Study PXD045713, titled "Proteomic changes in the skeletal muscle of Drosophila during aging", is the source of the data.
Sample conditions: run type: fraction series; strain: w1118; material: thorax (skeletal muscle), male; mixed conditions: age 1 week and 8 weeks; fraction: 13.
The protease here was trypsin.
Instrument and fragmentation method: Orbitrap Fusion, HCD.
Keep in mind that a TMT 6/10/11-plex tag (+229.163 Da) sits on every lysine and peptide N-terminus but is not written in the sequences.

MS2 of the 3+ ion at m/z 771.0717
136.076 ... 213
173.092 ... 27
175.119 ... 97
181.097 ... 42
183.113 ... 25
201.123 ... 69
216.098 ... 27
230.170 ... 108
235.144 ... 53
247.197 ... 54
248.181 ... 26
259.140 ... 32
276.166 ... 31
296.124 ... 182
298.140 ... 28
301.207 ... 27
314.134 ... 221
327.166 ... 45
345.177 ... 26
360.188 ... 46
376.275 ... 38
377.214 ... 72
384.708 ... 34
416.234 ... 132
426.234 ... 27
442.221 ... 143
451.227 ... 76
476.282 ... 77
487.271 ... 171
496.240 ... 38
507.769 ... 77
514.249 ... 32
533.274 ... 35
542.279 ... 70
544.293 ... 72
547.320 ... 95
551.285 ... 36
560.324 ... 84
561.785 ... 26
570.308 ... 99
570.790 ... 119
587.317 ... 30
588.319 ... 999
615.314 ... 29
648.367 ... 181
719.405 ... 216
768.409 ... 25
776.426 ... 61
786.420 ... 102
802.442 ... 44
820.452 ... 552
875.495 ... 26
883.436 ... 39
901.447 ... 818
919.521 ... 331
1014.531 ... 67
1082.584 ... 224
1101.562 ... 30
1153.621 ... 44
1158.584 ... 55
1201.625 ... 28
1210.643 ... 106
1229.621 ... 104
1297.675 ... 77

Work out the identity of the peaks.
y1+ = 175.119; y2+ = 276.166; y3+ = 377.214; y4+ = 476.282; y5+ = 547.320; y6+ = 648.367; y7+ = 719.405; y8+ = 820.452; y9+ = 919.521; y10+ = 1082.584; y11+ = 1153.621; y12+ = 1210.643; y13+ = 1297.675; b1+ = 301.207; b2+ = 416.234; b3+ = 487.271; b4+ = 588.319; b6+ = 786.420; b7+ = 901.447; b8+ = 1014.531; b9+ = 1101.562; b10+ = 1158.584; b11+ = 1229.621; y2-NH3+ = 259.140; y3-NH3+ = 360.188; y8-H2O+ = 802.442; b4-H2O+ = 570.308; b6-H2O+ = 768.409; b7-H2O+ = 883.436; a4+ = 560.324; a11+ = 1201.625; int(AT) = 173.092; int(LS-H2O) = 183.113; int(LS) = 201.123; int(SGA) = 216.098; int(PTD-H2O) = 296.124; int(PTD) = 314.134; int(TATA) = 345.177; int(PTDLS) = 514.249; Imm-Y = 136.076; cleaved tag = 230.170

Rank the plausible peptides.
ADATPTDLSGAYVTATAVTTR [99%]

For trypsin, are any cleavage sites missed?
Zero missed sites.

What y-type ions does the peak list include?
y1, y2, y3, y4, y5, y6, y7, y8, y9, y10, y11, y12 and y13.

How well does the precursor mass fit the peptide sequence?
m/z (calc) = 771.0708; error = +1.2 ppm.

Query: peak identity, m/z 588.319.
The peak at m/z 588.319 comes from b4+, that is, the first 4 residues (ADAT), charge 1+.